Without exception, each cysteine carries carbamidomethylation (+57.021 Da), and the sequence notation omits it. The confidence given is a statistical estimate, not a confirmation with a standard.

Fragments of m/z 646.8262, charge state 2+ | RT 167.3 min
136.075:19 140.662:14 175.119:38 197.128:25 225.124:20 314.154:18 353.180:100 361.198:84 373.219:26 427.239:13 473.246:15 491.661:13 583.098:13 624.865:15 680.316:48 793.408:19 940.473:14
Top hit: [Gln->pyro-Glu]-QIQFLFGDWR, 99%
PTMs: cyclisation to pyroglutamate on the N-terminus | Molecular formula: C63H85N15O15 | Precursor error: +2.2 ppm | Matched intensity: 70% | Bonds covered: 6 of 9 | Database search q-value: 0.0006 | Neutral mass: 1291.638 Da | Order not fixed by the main ion series: Q1-I2, F6-D8
Identified fragments: 175.119 [y1]; 361.198 [y2]; 680.316 [y5]; 793.408 [y6]; 940.473 [y7]; 225.124 [b2]; 353.180 [b3]; 197.128 [a2]

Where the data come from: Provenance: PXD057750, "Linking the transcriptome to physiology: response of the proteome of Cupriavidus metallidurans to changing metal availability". organism=Cupriavidus metallidurans CH34. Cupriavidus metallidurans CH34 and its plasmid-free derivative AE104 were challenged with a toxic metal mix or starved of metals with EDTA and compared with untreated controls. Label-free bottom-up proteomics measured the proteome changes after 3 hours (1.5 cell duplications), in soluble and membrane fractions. Recorded for this sample: medium: Tris-buffered mineral salt medium with sodium gluconate. The protein sample was treated with trypsin for digestion. The instrument in this experiment was Orbitrap Exploris 480; ions were fragmented by HCD.